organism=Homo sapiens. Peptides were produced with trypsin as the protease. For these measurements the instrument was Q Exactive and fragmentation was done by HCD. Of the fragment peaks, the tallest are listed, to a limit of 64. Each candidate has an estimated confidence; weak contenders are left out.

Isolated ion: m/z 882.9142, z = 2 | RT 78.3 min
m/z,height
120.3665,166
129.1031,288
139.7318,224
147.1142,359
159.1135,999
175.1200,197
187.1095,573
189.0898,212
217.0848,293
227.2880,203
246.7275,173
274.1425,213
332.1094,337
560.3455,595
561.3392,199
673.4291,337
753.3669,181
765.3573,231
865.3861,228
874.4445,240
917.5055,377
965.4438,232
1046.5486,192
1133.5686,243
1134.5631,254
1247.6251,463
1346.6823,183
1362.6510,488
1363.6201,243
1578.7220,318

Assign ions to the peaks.
y1 +K 147.1142; y5 560.3455; y6 +I 673.4291; y8 +DE 917.5055; y9 +E 1046.5486; y10 +S 1133.5686; y11 +N 1247.6251; y12 +D 1362.6510; y14 +SE 1578.7220; b2 +SV 187.1095; b3 +S 274.1425; y1-H2O 129.1031; a2 159.1135; internal-SE-CO 189.0898; internal-SE 217.0848; internal-SED 332.1094; y10 M+1 1134.5631

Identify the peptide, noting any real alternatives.
SVSEDNSEDEISNLVK, probability 0.99

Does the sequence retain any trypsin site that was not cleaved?
Zero.